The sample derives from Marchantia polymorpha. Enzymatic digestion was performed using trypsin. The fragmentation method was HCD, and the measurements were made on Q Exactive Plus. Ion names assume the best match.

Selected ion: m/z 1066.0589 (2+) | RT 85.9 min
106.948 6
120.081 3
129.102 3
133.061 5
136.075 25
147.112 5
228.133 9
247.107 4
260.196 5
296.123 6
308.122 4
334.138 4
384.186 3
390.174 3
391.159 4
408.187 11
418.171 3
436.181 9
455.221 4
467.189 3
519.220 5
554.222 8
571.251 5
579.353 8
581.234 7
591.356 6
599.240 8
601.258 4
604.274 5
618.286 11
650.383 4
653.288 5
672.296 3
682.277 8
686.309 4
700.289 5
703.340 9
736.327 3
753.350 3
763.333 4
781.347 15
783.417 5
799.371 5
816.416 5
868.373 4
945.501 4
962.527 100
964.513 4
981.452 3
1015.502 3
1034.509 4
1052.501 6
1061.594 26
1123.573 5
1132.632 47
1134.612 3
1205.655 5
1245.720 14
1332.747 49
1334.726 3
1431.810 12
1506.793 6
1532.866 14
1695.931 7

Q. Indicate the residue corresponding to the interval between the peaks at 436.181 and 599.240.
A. Delta = 163.059; match: tyrosine (Y) (residue mass 163.063).

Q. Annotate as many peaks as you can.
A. y1 147.112, y2 260.196, y5 579.353, y6 650.383, y9 962.527, y10 1061.594, y11 1132.632, y12 1245.720, y13 1332.747, y14 1431.810, y15 1532.866, y16 1695.931, b5 436.181, b6 599.240, b7 700.289, b8 799.371, y1-H2O 129.102, y9-NH3 945.501, b5-H2O 418.171, b6-H2O 581.234, b7-H2O 682.277, b8-H2O 781.347, b9-H2O 868.373, b10-H2O 981.452, b11-H2O 1052.501, a5 408.187, a6 571.251, a7 672.296, int. SGY 308.122, int. PNTA 384.186, int. PNTAGY 604.274, immonium Y 136.075

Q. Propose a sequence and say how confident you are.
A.
- GASGYYTVSIAVPNTAGYVLK [99%]

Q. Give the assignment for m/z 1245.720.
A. m/z 1245.720 is identified as y12, representing the last 12 residues (IAVPNTAGYVLK), charge 1+.